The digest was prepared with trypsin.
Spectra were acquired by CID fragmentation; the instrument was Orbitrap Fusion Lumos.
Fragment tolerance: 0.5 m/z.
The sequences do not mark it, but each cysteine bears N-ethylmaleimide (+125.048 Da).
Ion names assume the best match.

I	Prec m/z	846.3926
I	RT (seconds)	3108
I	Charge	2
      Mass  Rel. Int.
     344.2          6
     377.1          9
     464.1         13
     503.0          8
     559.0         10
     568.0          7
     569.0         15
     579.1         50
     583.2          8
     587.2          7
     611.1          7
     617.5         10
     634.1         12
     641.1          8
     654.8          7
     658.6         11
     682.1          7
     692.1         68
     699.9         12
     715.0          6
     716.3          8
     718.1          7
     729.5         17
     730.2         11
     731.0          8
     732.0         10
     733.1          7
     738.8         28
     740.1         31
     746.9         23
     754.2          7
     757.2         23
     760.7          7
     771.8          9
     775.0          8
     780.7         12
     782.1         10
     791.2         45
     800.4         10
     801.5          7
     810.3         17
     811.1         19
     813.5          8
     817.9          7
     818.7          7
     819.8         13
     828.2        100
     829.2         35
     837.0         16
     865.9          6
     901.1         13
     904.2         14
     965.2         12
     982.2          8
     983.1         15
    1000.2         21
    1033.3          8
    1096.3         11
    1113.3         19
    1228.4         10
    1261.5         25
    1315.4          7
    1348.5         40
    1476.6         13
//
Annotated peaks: 377.1 -> y3 +TEK; 464.1 -> y4 +S; 579.1 -> y5 +D; 692.1 -> y6 +I; 791.2 -> y7 +V; 904.2 -> y8 +L; 1033.3 -> y9 +E; 1261.5 -> y10 +C; 1348.5 -> y11 +S; 1476.6 -> y12 +Q; 738.8 -> y12(2+); 901.1 -> b7; 1000.2 -> b8 +V; 1113.3 -> b9 +I; 1228.4 -> b10 +D; 1315.4 -> b11 +S; 641.1 -> b5-18; 1096.3 -> b9-17; 837.0 -> p-18(2+)
Putative peptide: TNQSCELVIDSTEK, probability 0.99
Modifications: only the fixed ones; Formula: C69H114N18O29S; Backbone bonds with an ion: 10 of 13; Species: Mus musculus; Precursor neutral mass: 1690.771 Da; Order taken from the database: T1-N2, T12-K14